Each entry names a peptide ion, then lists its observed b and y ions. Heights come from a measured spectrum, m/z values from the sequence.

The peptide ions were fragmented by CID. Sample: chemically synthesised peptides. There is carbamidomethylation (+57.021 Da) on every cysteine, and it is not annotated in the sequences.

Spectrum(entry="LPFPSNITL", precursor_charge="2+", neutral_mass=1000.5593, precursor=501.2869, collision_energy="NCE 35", MZ=[233.15, 346.23, 358.21, 455.27, 460.28, 542.30, 644.36, 656.34, 769.42, 870.47, 888.48], intensity=[500, 56, 74, 111, 37, 37, 93, 37, 1000, 1000, 19], ann=["y2", "y3", "b3", "b4", "y4", "b5", "y6", "b6", "b7", "b8", "y8"])

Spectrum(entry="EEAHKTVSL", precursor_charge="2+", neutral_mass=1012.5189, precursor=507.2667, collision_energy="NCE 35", MZ=[219.13, 259.09, 298.15, 318.20, 330.13, 342.71, 378.22, 398.20, 419.25, 441.72, 442.75, 467.19, 547.34, 595.28, 684.40, 696.33, 755.44, 795.40, 882.43, 884.48], intensity=[820, 100, 20, 40, 90, 310, 1000, 200, 580, 990, 790, 260, 550, 120, 450, 40, 390, 500, 130, 20], ann=["y2", "b2", "b5²⁺", "y3", "b3", "y6²⁺", "y7²⁺", "b7²⁺", "y4", "b8²⁺", "y8²⁺", "b4", "y5", "b5", "y6", "b6", "y7", "b7", "b8", "y8"])

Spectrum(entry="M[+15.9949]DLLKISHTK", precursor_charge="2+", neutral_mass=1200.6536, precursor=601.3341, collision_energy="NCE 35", MZ=[248.16, 263.07, 376.15, 385.22, 470.30, 472.25, 477.76, 489.24, 527.82, 528.28, 585.34, 617.33, 713.43, 730.42, 817.45, 826.51, 939.60, 954.51, 1054.63, 1055.56], intensity=[250, 417, 1000, 125, 458, 583, 125, 333, 83, 583, 708, 83, 917, 417, 125, 667, 250, 375, 125, 333], ann=["y2", "b2", "b3", "y3", "y8²⁺", "y4", "b8²⁺", "b4", "y9²⁺", "b9²⁺", "y5", "b5", "y6", "b6", "b7", "y7", "y8", "b8", "y9", "b9"])

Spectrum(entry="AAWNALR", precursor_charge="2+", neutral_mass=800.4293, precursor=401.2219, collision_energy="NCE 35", MZ=[143.08, 175.12, 288.20, 329.16, 330.18, 359.24, 365.70, 443.20, 473.28, 514.24, 627.32, 659.36, 730.40], intensity=[100, 110, 120, 90, 1000, 120, 90, 40, 280, 50, 40, 550, 20], ann=["b2", "y1", "y2", "b3", "y5²⁺", "y3", "y6²⁺", "b4", "y4", "b5", "b6", "y5", "y6"])

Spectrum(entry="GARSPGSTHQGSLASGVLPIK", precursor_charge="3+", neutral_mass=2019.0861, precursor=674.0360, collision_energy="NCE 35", MZ=[235.13, 260.20, 285.17, 313.72, 357.25, 372.20, 426.21, 469.25, 470.33, 490.24, 518.75, 521.32, 526.27, 562.27, 569.40, 585.35, 613.31, 618.81, 626.42, 653.88, 654.33, 697.84, 704.40, 713.46, 714.35, 726.35, 747.92, 775.89, 784.49, 824.95, 832.43, 851.41, 868.47, 880.96, 897.58, 937.50, 946.52, 984.61, 1041.63, 1169.69, 1307.65], intensity=[30, 20, 30, 10, 400, 70, 220, 30, 120, 650, 250, 40, 40, 190, 50, 110, 80, 200, 260, 180, 550, 140, 30, 320, 210, 230, 50, 620, 340, 60, 1000, 310, 50, 80, 170, 240, 50, 130, 680, 220, 10], ann=["b5²⁺", "y2", "b3", "y6²⁺", "y3", "b4", "b9²⁺", "b5", "y4", "b10²⁺", "b11²⁺", "y11²⁺", "b6", "b12²⁺", "y5", "y12²⁺", "b7", "b13²⁺", "y6", "y13²⁺", "b14²⁺", "b15²⁺", "y14²⁺", "y7", "b8", "b16²⁺", "y15²⁺", "b17²⁺", "y8", "y17²⁺", "b18²⁺", "b9", "y18²⁺", "b19²⁺", "y9", "b20²⁺", "y19²⁺", "y10", "y11", "y12", "b14"])

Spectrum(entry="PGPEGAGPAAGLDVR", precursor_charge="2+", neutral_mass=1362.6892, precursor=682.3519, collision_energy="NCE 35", MZ=[252.13, 274.19, 381.18, 389.21, 438.20, 463.76, 492.27, 502.30, 509.24, 559.32, 566.26, 605.31, 630.36, 633.83, 663.31, 701.39, 734.35, 798.45, 805.38, 855.47, 926.51, 975.49, 983.53, 1090.52, 1112.57, 1189.58, 1209.62, 1266.64], intensity=[10, 680, 170, 30, 30, 10, 10, 10, 130, 130, 50, 480, 70, 140, 20, 20, 40, 350, 70, 550, 150, 40, 490, 1000, 30, 30, 20, 20], ann=["b3", "y2", "b4", "y3", "b5", "y10²⁺", "y11²⁺", "y4", "b6", "y5", "b7", "y13²⁺", "y6", "y14²⁺", "b8", "y7", "b9", "y8", "b10", "y9", "y10", "b12", "y11", "b13", "y12", "b14", "y13", "y14"])

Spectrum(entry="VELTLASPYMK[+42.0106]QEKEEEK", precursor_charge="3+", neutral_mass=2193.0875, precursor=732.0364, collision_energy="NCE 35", MZ=[229.12, 276.16, 342.20, 443.25, 545.27, 556.33, 610.79, 627.37, 638.34, 662.34, 692.33, 702.37, 714.40, 740.85, 766.89, 784.37, 811.46, 819.89, 876.43, 895.46, 919.44, 926.95, 959.98, 974.52, 983.50, 1024.50, 1048.02, 1105.56], intensity=[80, 20, 50, 60, 40, 130, 10, 90, 40, 20, 40, 40, 190, 60, 10, 430, 10, 920, 420, 10, 30, 530, 40, 110, 1000, 20, 40, 10], ann=["b2", "y2", "b3", "b4", "y8²⁺", "b5", "y9²⁺", "b6", "b11²⁺", "y5", "y10²⁺", "b12²⁺", "b7", "y11²⁺", "b13²⁺", "y12²⁺", "b8", "y13²⁺", "y14²⁺", "b15²⁺", "y7", "y15²⁺", "b16²⁺", "b9", "y16²⁺", "b17²⁺", "y17²⁺", "b10"])

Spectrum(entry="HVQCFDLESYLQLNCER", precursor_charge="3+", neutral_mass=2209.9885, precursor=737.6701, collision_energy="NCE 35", MZ=[289.62, 304.16, 365.19, 410.19, 450.71, 464.19, 466.73, 515.23, 525.22, 548.27, 558.74, 578.24, 591.78, 640.27, 656.30, 672.29, 691.32, 696.82, 712.85, 760.85, 787.32, 817.39, 819.38, 874.41, 900.40, 932.46, 954.42, 987.94, 1018.95, 1029.45, 1095.53, 1116.48, 1182.56, 1279.54, 1392.63], intensity=[10, 40, 20, 40, 30, 250, 70, 70, 20, 40, 50, 770, 50, 140, 30, 50, 480, 640, 20, 220, 70, 1000, 480, 250, 70, 210, 220, 20, 140, 130, 30, 90, 40, 140, 50], ann=["y4²⁺", "y2", "b3", "y6²⁺", "b7²⁺", "y3", "y7²⁺", "b8²⁺", "b4", "y8²⁺", "b9²⁺", "y4", "y9²⁺", "b10²⁺", "y10²⁺", "b5", "y5", "b11²⁺", "y11²⁺", "b12²⁺", "b6", "b13²⁺", "y6", "b14²⁺", "b7", "y7", "b15²⁺", "y15²⁺", "b16²⁺", "b8", "y8", "b9", "y9", "b10", "b11"])

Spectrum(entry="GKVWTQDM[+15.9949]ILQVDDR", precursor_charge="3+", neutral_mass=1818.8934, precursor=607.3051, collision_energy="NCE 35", MZ=[175.12, 186.12, 285.19, 286.66, 290.15, 316.65, 373.20, 405.17, 429.74, 471.27, 481.72, 503.26, 504.24, 538.27, 560.77, 572.32, 594.81, 624.80, 632.30, 658.84, 675.32, 700.38, 708.37, 745.38, 765.88, 768.36, 815.40, 817.90, 823.40, 858.47, 881.94, 962.44, 1075.52, 1120.53, 1188.61], intensity=[20, 60, 20, 20, 130, 40, 130, 300, 50, 310, 80, 40, 520, 200, 100, 130, 490, 70, 1000, 280, 610, 90, 340, 380, 190, 130, 50, 90, 40, 60, 10, 70, 160, 10, 50], ann=["y1", "b2", "b3", "b5²⁺", "y2", "y5²⁺", "y6²⁺", "y3", "y7²⁺", "b4", "b8²⁺", "y8²⁺", "y4", "b9²⁺", "y9²⁺", "b5", "b10²⁺", "y10²⁺", "y5", "b11²⁺", "y11²⁺", "b6", "b12²⁺", "y6", "b13²⁺", "y12²⁺", "b7", "y13²⁺", "b14²⁺", "y7", "y14²⁺", "b8", "b9", "y9", "b10"])

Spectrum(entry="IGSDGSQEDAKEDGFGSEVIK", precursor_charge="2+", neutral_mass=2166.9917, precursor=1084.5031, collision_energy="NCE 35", MZ=[359.27, 373.17, 430.19, 488.31, 517.23, 540.76, 575.34, 609.27, 632.36, 645.28, 666.78, 695.29, 697.84, 762.36, 774.33, 779.43, 797.34, 826.39, 836.45, 840.85, 869.91, 889.35, 898.42, 905.37, 951.48, 954.91, 955.93, 960.39, 999.45, 1011.45, 1027.96, 1088.49, 1208.62, 1217.53, 1279.65, 1332.56, 1389.58, 1394.68, 1523.72, 1536.64, 1593.67, 1651.78, 1680.70, 1738.81, 1795.83, 1809.74, 1908.81], intensity=[60, 60, 30, 30, 50, 10, 70, 50, 230, 50, 20, 20, 30, 30, 60, 60, 30, 50, 1000, 20, 70, 530, 680, 50, 370, 110, 170, 180, 230, 70, 240, 20, 260, 100, 610, 660, 50, 240, 150, 140, 30, 60, 30, 10, 10, 40, 80], ann=["y3", "b4", "b5", "y4", "b6", "y10²⁺", "y5", "b12²⁺", "y6", "b7", "b13²⁺", "b14²⁺", "y13²⁺", "y14²⁺", "b8", "y7", "b16²⁺", "y15²⁺", "y8", "b17²⁺", "y16²⁺", "b9", "y17²⁺", "b18²⁺", "y9", "b19²⁺", "y18²⁺", "b10", "y19²⁺", "b20²⁺", "y20²⁺", "b11", "y11", "b12", "y12", "b13", "b14", "y13", "y14", "b15", "b16", "y15", "b17", "y16", "y17", "b18", "b19"])

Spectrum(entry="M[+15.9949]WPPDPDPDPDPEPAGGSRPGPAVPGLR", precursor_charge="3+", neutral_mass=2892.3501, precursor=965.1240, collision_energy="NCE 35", MZ=[334.12, 643.25, 694.89, 807.94, 855.33, 913.98, 1020.02, 1067.41, 1126.06, 1232.10, 1279.49, 1280.62], intensity=[31, 250, 94, 1000, 187, 687, 687, 62, 937, 156, 125, 406], ann=["b2", "b5", "y15²⁺", "y17²⁺", "b7", "y19²⁺", "y21²⁺", "b9", "y23²⁺", "y25²⁺", "b11", "y26²⁺"])

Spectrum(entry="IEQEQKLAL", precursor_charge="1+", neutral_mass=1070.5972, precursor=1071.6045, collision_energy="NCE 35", MZ=[371.19, 444.32, 500.24, 572.38, 628.29, 701.42, 756.39, 829.48, 869.47, 940.51, 958.52], intensity=[30, 60, 50, 40, 210, 20, 200, 60, 980, 1000, 40], ann=["b3", "y4", "b4", "y5", "b5", "y6", "b6", "y7", "b7", "b8", "y8"])